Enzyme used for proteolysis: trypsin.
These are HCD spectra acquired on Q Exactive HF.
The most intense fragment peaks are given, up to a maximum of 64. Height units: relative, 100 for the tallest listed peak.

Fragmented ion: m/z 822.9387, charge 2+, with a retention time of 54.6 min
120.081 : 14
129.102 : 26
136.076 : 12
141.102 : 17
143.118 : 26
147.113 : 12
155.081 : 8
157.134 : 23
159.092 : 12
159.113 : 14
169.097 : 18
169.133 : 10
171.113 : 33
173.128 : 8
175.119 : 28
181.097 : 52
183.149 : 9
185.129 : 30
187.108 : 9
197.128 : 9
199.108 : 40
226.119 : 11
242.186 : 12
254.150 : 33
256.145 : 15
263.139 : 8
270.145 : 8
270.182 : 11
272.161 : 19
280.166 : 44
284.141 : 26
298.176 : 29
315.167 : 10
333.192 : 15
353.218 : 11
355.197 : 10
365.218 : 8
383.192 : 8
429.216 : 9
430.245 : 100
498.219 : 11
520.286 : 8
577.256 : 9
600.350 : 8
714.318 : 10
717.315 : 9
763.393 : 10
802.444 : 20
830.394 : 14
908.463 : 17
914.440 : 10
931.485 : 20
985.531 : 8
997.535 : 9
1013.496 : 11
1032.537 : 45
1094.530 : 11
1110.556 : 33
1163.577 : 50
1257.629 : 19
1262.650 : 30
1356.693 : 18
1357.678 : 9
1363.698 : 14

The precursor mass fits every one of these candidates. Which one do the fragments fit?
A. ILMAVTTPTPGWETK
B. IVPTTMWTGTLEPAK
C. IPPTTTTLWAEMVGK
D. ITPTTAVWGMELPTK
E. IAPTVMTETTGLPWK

(E)

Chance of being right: 0.99
Peak labels: y1-H2O at 129.10; y1 at 147.11; a2 at 157.13; imm W at 159.09; b2 at 185.13; internal TGL-H2O at 254.15; internal APT at 270.15; internal TGL at 272.16; internal PTV-H2O at 280.17; internal PTV at 298.18; y2 at 333.19; b4-H2O at 365.22; internal PTVM at 429.22; y3 at 430.25; y5 at 600.35; y7 at 802.44; y8 at 931.49; y9 at 1032.54; y10 at 1163.58; y11 at 1262.65; y12 at 1363.70